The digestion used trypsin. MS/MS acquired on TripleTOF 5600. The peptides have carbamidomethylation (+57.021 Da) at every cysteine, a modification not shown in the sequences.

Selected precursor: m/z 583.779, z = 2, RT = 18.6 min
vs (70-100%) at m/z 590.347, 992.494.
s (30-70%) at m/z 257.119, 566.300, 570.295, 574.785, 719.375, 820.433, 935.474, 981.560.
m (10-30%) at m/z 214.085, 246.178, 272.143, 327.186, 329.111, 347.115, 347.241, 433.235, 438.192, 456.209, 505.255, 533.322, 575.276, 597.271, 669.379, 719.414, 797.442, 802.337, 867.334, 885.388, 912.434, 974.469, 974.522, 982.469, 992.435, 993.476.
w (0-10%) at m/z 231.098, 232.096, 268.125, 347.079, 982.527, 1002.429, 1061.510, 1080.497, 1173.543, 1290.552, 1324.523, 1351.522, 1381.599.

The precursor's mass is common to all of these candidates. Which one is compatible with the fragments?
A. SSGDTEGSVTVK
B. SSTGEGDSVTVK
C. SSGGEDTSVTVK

A. The counts of b and y ions that match are 8 for A, 3 for B and 5 for C.

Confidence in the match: 99%
Assignments:
m/z 214.085: b3-H2O
m/z 231.098: internal-TE
m/z 232.096: b3
m/z 246.178: y2
m/z 329.111: b4-H2O
m/z 347.115: b4
m/z 533.322: y5
m/z 574.785: precursor-H2O 2+
m/z 575.276: precursor-NH3 2+
m/z 590.347: y6
m/z 719.375: y7
m/z 802.337: b9-H2O
m/z 820.433: y8
m/z 935.474: y9
m/z 974.469: y10-H2O
m/z 992.494: y10
m/z 1002.429: b11-H2O
m/z 1061.510: y11-H2O